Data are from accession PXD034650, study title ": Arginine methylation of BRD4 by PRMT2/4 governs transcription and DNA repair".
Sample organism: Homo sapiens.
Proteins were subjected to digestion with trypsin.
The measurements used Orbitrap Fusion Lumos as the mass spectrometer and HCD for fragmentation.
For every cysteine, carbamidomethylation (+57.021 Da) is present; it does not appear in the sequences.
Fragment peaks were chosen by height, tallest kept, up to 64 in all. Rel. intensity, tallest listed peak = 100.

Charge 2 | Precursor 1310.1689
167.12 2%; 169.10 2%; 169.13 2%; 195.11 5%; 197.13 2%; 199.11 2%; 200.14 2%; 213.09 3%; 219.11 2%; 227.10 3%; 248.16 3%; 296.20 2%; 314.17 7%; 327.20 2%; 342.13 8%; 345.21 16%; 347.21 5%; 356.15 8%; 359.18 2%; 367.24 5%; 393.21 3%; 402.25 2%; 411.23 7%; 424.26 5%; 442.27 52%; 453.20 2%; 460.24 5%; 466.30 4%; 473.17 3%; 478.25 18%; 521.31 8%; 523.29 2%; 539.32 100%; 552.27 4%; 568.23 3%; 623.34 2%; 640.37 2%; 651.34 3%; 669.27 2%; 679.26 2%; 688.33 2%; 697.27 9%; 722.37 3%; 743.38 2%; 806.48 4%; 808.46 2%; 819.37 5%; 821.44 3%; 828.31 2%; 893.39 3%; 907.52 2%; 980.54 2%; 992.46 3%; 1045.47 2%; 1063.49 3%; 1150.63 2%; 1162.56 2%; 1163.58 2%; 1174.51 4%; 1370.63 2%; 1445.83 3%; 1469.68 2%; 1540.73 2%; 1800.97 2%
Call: FAKMPDEPEEPVVAVSSPAVPPPTK
Confidence: very strong
Not ruled out: none close
PTMs: none
Molecular formula: C119H187N27O37S
Error: -2.7 ppm
Intensity explained: 85%
Bond coverage: 15 of 24
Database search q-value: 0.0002
Protein: Bromodomain-containing protein 4 (BRD4, O60885)
Residues: 454-478
Taxon: Homo sapiens
Precursor neutral mass: 2618.323 Da
Residues whose order the peaks leave open: F1-A2, P5-E7, P8-E9, P11-V12, P18-V20, T24-K25
Peak assignments: y2 248.16, y3 345.21, y4 442.27, y5 539.32, y8 806.48, y10 980.54, y12 1150.63, y15 1445.83, y18 1800.97, b2 219.11, b3 347.21, b4 478.25, b7 819.37, b9 1045.47, b10 1174.51, b12 1370.63, b13 1469.68, b14 1540.73, y3-H2O 327.20, y4-H2O 424.26, y5-H2O 521.31, b4-H2O 460.24, internal PP-CO 167.12, internal PA 169.10, internal PV-CO 169.13, internal PP 195.11, internal PV 197.13, internal PT 199.11, internal AK 200.14, internal PD 213.09, internal EP 227.10, internal PVV 296.20, internal PDE 342.13, internal EPE 356.15, internal PVVA 367.24, internal PPPT 393.21, internal PEEP 453.20, internal PVVAV 466.30, internal MPDE 473.17, internal PEEPV 552.27, internal PDEPE 568.23, internal PEEPVV 651.34, internal PDEPEE 697.27